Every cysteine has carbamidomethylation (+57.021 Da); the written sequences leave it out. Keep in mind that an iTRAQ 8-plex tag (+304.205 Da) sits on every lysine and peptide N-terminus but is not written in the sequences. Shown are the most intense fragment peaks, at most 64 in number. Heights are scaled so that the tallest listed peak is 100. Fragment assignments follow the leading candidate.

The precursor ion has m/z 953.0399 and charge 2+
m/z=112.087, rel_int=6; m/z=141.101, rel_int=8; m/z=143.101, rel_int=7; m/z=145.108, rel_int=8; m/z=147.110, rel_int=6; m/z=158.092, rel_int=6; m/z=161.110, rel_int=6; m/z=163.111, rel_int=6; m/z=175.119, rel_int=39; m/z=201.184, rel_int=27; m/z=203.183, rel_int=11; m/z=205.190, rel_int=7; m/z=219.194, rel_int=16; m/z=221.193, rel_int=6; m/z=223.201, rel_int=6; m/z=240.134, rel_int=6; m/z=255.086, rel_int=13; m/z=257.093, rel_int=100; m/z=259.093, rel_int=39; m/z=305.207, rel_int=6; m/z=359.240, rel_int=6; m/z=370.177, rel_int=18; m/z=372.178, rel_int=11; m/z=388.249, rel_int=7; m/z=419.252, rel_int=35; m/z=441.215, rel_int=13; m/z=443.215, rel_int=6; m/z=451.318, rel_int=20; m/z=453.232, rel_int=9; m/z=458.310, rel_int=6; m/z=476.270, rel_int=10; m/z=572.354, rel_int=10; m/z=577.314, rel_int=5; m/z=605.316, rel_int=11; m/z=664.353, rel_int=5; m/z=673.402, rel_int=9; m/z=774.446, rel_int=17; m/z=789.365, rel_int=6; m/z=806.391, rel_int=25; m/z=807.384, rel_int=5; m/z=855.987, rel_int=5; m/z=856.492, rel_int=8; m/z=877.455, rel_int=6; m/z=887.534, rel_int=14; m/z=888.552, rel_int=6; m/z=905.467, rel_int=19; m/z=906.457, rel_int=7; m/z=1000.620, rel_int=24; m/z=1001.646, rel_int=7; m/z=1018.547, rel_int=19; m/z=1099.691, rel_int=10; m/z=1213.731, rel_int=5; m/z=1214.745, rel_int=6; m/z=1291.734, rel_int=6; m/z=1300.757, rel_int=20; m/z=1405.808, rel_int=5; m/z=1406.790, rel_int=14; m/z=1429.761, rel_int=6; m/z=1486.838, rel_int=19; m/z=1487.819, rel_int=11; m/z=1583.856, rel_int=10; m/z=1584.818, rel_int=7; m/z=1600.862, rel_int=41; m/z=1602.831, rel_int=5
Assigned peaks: 175.119 -> y1, 419.252 -> b1, 806.391 -> b5, 1000.620 -> y9, 1300.757 -> y12, 1018.547 -> b7, 905.467 -> b6, 1486.838 -> y14, 774.446 -> y7, 887.534 -> y8, 605.316 -> b3, 476.270 -> b2, 1099.691 -> y10, 572.354 -> y5, 673.402 -> y6, 458.310 -> y4, 789.365 -> b5-NH3, 112.087 -> Imm-R-NH3, 1214.745 -> y11 isotope, 359.240 -> y3, 158.092 -> y1-NH3, 1429.761 -> b11-H2O, 1213.731 -> y11
Top candidate: NGESNVLITTNVLAR
Reliability: 0.99
Other contenders: none in contention
Modified residues: only the fixed ones; Calculated monoisotopic mass: 1904.0634 Da; Error: +1.0 ppm; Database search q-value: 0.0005

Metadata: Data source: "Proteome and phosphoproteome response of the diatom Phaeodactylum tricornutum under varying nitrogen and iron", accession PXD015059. Organism(s): Phaeodactylum tricornutum. Sample conditions: material: cells. The digesting enzyme was trypsin. The mass spectrometer was LTQ Orbitrap Velos.